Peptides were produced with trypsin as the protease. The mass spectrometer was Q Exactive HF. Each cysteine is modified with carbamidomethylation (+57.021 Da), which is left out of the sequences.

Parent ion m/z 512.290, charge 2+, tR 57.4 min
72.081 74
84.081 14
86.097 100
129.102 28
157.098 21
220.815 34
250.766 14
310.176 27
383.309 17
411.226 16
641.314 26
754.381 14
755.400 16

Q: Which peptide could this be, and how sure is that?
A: VGLLETTYK
Posterior probability: 99%

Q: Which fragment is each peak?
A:
72.08 → immonium V
84.08 → immonium K-NH3
86.10 → immonium L/I
129.10 → a2
157.10 → b2
310.18 → y2
411.23 → y3
641.31 → y5

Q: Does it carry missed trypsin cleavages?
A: The peptide contains none.

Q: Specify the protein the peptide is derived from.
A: Ketol-acid reductoisomerase (NADP(+)) (ilvC, Q04M32, Streptococcus pneumoniae), residues 177 to 185.

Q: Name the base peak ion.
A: The peak at m/z 86.097 is immonium L/I: the immonium ion of leucine or isoleucine.